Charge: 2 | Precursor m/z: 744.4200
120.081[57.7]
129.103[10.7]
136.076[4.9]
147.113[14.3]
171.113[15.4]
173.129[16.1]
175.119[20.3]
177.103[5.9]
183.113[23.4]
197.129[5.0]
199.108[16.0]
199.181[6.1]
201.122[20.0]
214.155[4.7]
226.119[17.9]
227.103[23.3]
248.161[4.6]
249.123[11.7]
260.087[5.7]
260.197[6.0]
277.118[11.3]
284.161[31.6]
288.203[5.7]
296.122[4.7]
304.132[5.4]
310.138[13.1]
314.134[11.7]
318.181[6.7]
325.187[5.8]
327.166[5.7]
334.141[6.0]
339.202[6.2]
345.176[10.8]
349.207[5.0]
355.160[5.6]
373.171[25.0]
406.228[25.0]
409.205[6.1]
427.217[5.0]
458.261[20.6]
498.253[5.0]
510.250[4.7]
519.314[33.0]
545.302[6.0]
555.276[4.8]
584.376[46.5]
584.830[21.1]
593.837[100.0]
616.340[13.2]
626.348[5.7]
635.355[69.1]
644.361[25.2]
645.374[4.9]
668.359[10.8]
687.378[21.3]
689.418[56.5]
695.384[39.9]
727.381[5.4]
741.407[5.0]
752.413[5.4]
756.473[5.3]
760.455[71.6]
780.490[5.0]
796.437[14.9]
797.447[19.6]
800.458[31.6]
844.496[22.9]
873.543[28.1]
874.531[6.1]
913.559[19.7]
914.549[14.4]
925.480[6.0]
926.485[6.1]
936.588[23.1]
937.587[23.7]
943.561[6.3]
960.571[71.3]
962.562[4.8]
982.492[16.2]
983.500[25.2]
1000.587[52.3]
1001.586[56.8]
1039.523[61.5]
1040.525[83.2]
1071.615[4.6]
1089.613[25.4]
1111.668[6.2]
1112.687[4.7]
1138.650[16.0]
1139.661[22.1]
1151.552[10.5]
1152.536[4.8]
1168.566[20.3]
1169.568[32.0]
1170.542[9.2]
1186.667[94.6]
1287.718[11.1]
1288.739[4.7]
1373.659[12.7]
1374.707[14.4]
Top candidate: ISTPESLAGILGTTK
Reliability: 0.99
Other candidates: none found
Modified residues: none
Elemental formula: C65H114N16O23
Calculated monoisotopic mass: 1486.8243 Da
Bonds covered: 12 of 14
Measured neutral mass: 1486.825 Da
Fragment ions: 593.84 is y12++, 1186.67 is y12+, 760.46 is y8+, 960.57 is y10+, 635.36 is y13-H2O++, 689.42 is y7+, 519.31 is y5+, 284.16 is b3-H2O+, 873.54 is y9+, 1089.61 is y11+, 644.36 is y13++, 406.23 is y4+, 183.11 is b2-H2O+, 584.83 is y12-H2O++, 201.12 is b2+, 173.13 is a2+, 147.11 is y1+, 314.13 is int. PES, 1287.72 is y13+, 129.10 is y1-H2O+, 349.21 is y3+, 427.22 is int. PESL, 498.25 is int. PESLA, 555.28 is int. PESLAG, 510.25 is b5-H2O+, 296.12 is int. PES-H2O, 248.16 is y2+

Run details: Biological source: Homo sapiens. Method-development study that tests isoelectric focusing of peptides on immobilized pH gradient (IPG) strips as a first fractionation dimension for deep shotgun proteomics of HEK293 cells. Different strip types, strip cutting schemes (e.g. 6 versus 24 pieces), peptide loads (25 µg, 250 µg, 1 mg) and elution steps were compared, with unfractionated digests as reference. Sample details: run type: fraction series; strain: HEK293; material: cells; fraction: 14. Method used for fragmentation: HCD.